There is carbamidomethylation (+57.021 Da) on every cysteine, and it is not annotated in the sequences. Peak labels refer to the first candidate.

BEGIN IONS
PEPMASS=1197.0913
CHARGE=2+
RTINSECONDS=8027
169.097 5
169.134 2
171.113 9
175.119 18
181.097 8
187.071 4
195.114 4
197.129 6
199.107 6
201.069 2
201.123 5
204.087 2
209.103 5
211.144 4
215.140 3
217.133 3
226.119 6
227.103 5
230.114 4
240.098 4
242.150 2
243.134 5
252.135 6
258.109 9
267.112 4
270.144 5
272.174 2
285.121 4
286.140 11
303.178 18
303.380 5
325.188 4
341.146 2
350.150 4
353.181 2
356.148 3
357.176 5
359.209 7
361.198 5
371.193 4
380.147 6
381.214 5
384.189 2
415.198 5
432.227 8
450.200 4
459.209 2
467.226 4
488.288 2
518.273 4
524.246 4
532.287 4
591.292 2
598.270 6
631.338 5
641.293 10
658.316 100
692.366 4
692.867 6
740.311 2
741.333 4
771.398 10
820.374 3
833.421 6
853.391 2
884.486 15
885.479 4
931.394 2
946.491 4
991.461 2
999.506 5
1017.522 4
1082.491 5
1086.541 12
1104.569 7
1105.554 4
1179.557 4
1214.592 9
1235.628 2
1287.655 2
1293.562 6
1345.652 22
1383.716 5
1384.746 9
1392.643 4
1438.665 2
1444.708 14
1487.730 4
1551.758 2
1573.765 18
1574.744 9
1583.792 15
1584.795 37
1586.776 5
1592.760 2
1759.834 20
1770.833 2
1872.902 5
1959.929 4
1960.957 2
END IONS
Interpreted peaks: 175.12 = y(1), 303.18 = y(2), 432.23 = y(3), 658.32 = y(5), 771.40 = y(6), 884.49 = y(7), 999.51 = y(8), 1086.54 = y(9), 1214.59 = y(10), 1345.65 = y(11), 1444.71 = y(12), 1573.77 = y(13), 1759.83 = y(14), 1872.90 = y(15), 1959.93 = y(16), 820.37 = b(8), 415.20 = y(3)-NH3, 641.29 = y(5)-NH3, 285.12 = b(4)-H2O, 931.39 = b(9)-H2O, 199.11 = int PE-CO, 201.12 = int SL, 211.14 = int IP, 227.10 = int PE, 230.11 = int EQ-CO, 240.10 = int EQ-H2O, 258.11 = int EQ, 356.15 = int PEE
Rank 1: GGSTMSLWEVMQSDLIPEEQR, probability 90%
Mods: none
Elemental formula: C101H161N27O36S2
Monoisotopic mass: 2392.1039 Da
Precursor mass error: +26.8 ppm
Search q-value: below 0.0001
Source protein: Plectin (PYGM, A0ABI7VTX6)
Protein's organism: Felis catus
Observed mass: 2392.168 Da
Order taken from the database: G1-M5, P17-E18

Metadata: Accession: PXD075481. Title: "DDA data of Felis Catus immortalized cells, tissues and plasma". organism=Felis catus. Sample details: material: brain tissue; health: healthy. The protein sample was treated with trypsin for digestion. Fragment spectra were generated by HCD and measured on Q Exactive HF.